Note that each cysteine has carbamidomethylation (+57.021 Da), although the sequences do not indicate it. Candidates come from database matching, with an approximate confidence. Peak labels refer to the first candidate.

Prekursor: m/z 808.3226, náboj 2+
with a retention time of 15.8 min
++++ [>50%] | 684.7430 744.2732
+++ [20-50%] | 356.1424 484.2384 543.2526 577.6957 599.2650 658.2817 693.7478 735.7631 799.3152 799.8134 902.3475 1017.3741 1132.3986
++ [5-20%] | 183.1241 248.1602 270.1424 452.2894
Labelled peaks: {"y2 +TK": 248.1602, "y4 +VD(na)": 484.2384, "y5 +D": 599.2650, "b5": 543.2526, "b6 +D": 658.2817, "b8 +ED": 902.3475, "b9 +D": 1017.3741, "b10 +D": 1132.3986, "b12++ +VD(na)": 684.7430, "prec-H2O++": 799.3152, "prec-NH3++": 799.8134}
Top hit: RAAEDDEDDDVDTK + a sodium ion in place of a proton (+21.982 Da) (site open) - 0.40 or another sequence or form - 0.60

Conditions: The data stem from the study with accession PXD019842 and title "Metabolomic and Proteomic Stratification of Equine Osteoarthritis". The sample under study is from Equus caballus. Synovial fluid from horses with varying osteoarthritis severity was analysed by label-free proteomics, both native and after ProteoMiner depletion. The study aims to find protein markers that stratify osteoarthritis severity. The sample: material: synovial fluid; extract: ProteoMiner depleted. Peptides were produced with trypsin as the protease. Acquisition instrument: Q Exactive.